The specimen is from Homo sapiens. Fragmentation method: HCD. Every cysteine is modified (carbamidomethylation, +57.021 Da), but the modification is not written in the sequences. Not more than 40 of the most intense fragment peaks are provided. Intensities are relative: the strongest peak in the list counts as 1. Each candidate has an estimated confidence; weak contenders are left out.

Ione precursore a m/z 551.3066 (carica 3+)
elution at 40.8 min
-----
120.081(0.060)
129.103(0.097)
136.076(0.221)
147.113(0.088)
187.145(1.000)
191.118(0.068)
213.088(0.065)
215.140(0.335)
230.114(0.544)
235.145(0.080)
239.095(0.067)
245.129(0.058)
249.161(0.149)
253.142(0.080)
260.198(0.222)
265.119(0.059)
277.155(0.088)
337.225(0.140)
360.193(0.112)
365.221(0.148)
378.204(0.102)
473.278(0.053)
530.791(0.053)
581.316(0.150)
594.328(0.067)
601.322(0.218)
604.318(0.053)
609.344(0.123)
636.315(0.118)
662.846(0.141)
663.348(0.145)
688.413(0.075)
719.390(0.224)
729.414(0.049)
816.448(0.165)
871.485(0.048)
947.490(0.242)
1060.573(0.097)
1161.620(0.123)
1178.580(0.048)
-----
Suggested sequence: TLLYTIMSKPEDLK (99%)
Modifications: none; Elemental formula: C75H126N16O23S; Theoretical neutral mass: 1650.8902 Da; Mass error: +4.7 ppm; Intensity explained: 69%; Cleavages seen: 10 of 13; Protein match: Interferon alpha/beta receptor 2 (IFNAR2, P48551); Species: Homo sapiens; Precursor neutral mass: 1650.898 Da; Residues the ladder does not order: T1-L2, P10-D12
Matched peaks: 129.103 [y1-H2O+], 136.076 [imm. Y], 147.113 [y1+], 187.145 [a2+], 215.140 [b2+], 249.161 [int. LY-CO], 260.198 [y2+], 265.119 [int. YT], 277.155 [int. LY], 360.193 [int. LYT-H2O], 378.204 [int. LYT], 473.278 [b4-H2O+], 530.791 [y9++], 581.316 [y10++], 601.322 [y5+], 662.846 [y11++], 663.348 [y11++ iso1], 719.390 [y12++], 729.414 [y6+], 816.448 [y7+], 947.490 [y8+], 1060.573 [y9+], 1161.620 [y10+]